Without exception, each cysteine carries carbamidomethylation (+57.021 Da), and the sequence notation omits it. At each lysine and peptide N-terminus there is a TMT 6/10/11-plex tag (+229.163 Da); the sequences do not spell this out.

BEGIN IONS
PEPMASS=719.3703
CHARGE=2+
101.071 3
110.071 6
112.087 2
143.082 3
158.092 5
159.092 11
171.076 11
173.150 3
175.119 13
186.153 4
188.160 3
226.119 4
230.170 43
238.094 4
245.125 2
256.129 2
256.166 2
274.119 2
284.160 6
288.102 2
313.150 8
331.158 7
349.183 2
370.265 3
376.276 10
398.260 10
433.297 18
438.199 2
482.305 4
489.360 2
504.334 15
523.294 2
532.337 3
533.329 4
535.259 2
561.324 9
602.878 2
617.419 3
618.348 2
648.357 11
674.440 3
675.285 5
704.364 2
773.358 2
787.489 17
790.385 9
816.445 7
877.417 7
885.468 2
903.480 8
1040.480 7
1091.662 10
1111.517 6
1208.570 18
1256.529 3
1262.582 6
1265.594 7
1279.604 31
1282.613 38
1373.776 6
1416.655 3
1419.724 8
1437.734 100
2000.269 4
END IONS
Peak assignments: y1 175.119; y3 349.183; y4 535.259; y7 790.385; y8 877.417; y9 1040.480; y10 1111.517; b2 398.260; b3 561.324; b4 648.357; b6 816.445; b7 903.480; y1-NH3 158.092; y2-NH3 245.125; y7-NH3 773.358; b7-H2O 885.468; a2 370.265; a3 533.329; precursor 1437.734; int(SPA) 256.129; imm R-NH3 112.087; imm W 159.092; intact tag 230.170
Candidates:
1. PAYSPASWSSR (99%)
Chemical formula: C62[13C]4H97N16[15N]O19; Mass error: +0.6 ppm; Matched intensity: 48%; From protein: Plakophilin-3 (PKP3, Q9Y446); Species: Homo sapiens; Observed mass: 1436.726 Da

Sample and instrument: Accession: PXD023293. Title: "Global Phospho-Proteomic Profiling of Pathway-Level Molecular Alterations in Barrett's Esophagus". The sample material stems from Homo sapiens. Conditions of this sample: material: esophageal biopsy; multiplexed: Barrett's esophagus, paired adjacent normal and non-Barrett's control biopsies. Protein cleavage by trypsin. Spectrometer: Q Exactive HF-X. These are deconvoluted peaks, so an ion of higher charge, the precursor included, can appear at its 1+ m/z.